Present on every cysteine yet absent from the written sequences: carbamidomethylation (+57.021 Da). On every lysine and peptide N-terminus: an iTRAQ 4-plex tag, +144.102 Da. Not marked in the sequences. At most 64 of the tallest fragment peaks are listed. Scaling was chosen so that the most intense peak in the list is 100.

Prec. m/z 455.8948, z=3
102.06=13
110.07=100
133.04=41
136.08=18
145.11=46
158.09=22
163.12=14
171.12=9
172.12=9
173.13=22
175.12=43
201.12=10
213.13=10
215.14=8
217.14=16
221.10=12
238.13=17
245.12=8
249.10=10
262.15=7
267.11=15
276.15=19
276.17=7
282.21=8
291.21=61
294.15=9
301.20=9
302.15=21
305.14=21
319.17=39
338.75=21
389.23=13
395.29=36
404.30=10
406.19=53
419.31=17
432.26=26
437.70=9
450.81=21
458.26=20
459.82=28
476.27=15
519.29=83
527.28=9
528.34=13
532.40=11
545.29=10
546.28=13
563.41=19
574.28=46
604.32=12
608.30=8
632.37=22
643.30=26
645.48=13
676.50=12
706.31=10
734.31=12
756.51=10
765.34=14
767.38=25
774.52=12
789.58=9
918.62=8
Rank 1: CTPACISLGSR
Estimated probability: 99%
Modifications: only the fixed ones | Monoisotopic mass: 1364.6662 Da | Precursor mass error: -2.7 ppm | Explained intensity: 39% | Bonds covered: 9 of 10 | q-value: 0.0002 | From protein: Heat shock 70 kDa protein 4L (Hspa4l, P48722) | Residues: 34-44 | Precursor neutral mass: 1364.663 Da | Order taken from the database: P3-A4
Peak identities:
ion	m/z
y1 +R	175.12
y2 +S	262.15
y3 +G	319.17
y4 +L	432.26
y5 +S	519.29
y6 +I	632.37
b1 +C	305.14
b2 +T	406.19
b4 +PA	574.28
b5 +C	734.31
y1-NH3	158.09
y2-NH3	245.12
y3-NH3	302.15
a4	546.28
a5	706.31
immonium C(cam)	133.04
tag ion	145.11

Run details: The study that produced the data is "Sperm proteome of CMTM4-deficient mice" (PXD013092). Sample species: Mus musculus. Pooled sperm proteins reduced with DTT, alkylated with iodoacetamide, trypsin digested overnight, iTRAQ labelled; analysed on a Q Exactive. The sample was digested using trypsin. Spectrometer: Q Exactive.